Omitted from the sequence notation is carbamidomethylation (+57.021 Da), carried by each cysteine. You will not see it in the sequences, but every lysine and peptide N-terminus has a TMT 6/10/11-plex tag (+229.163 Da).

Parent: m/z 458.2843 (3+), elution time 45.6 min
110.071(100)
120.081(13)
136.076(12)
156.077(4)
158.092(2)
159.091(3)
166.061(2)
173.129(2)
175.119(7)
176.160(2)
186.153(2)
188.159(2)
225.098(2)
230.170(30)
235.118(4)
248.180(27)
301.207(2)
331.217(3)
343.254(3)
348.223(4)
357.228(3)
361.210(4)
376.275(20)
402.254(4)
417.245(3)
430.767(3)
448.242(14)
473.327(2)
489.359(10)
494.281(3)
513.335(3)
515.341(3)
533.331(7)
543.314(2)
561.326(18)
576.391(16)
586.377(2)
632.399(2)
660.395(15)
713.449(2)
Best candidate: MSIVHSLK (confident)
Chemical formula: C56[13C]8H111N13[15N]2O15S; Mass error: -0.2 ppm; Intensity explained: 69%; Backbone bonds with an ion: 7 of 7; Specificity: one end was not made by the enzyme
Identified fragments: imm. H = 110.07 | whole tag = 230.17 | y1 = 376.28 | b3 = 561.33 | y3 = 576.39 | b4 = 660.40 | b2 = 448.24 | y2 = 489.36 | a3 = 533.33 | b1 = 361.21 | y4-H2O²⁺ = 348.22 | y4²⁺ = 357.23 | internal HS = 225.10 | y4 = 713.45 | b3-H2O = 543.31 | a4 = 632.40

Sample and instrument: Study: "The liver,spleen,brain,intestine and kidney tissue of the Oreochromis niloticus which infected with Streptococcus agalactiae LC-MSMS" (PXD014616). This sample is of Oreochromis niloticus niloticus origin. Conditions of this sample: fraction: 10. Digestion enzyme: trypsin. For these measurements the instrument was Q Exactive and fragmentation was done by HCD.